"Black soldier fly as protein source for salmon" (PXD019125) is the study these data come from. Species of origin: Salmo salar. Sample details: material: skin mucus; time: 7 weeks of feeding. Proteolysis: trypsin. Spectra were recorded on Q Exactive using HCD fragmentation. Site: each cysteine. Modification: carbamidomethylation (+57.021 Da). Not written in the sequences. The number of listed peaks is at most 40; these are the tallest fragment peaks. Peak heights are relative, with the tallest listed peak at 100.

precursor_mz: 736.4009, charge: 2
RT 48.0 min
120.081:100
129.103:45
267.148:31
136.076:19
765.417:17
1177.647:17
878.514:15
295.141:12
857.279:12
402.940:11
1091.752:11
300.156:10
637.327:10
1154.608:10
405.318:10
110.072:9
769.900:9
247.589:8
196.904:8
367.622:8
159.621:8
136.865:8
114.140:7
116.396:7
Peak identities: immonium F at 120.081 | y1-H2O at 129.103 | immonium Y at 136.076 | a2 at 267.148 | b2 at 295.141 | GEL internal at 300.156 | y6 at 765.417 | y7 at 878.514 | y10 at 1177.647
Likeliest peptide: FFGELLAEVYRK
Posterior probability: 0.90
Calculated mass: 1470.7871 Da
Matched intensity: 66%
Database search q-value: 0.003
Order taken from the database: G3-L5, A7-K12